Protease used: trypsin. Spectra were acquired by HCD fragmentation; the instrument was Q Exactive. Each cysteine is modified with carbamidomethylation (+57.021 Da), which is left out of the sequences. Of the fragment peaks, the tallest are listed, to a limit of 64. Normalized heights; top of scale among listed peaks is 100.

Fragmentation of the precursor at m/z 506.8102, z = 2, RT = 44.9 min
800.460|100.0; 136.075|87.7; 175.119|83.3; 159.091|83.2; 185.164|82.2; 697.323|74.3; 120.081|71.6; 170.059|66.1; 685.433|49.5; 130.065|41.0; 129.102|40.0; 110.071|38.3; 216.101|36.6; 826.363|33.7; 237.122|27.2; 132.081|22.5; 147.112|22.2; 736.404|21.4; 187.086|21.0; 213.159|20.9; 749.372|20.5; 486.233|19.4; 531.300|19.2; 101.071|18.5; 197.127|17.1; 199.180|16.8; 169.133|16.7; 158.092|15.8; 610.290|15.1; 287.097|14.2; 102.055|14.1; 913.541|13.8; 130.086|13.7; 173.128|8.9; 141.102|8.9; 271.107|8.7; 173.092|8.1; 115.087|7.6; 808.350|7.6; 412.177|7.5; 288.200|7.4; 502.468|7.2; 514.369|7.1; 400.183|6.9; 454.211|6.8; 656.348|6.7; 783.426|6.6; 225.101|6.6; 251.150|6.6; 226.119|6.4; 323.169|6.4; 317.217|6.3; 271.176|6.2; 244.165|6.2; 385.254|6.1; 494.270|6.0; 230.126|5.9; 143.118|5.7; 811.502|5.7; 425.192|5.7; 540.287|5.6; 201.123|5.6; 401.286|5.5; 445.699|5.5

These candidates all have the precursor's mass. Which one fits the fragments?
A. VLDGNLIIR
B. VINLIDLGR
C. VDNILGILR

VLDGNLIIR, candidate A.

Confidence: firm, 99%
What each peak is:
| m/z | ion |
|---|---|
| 158.09 | y1-NH3 |
| 175.12 | y1 |
| 185.16 | a2 |
| 213.16 | b2 |
| 271.18 | y2-NH3 |
| 287.10 | int DGN |
| 288.20 | y2 |
| 400.18 | int LDGN |
| 401.29 | y3 |
| 514.37 | y4 |
| 685.43 | y6 |
| 783.43 | y7-NH3 |
| 800.46 | y7 |
| 913.54 | y8 |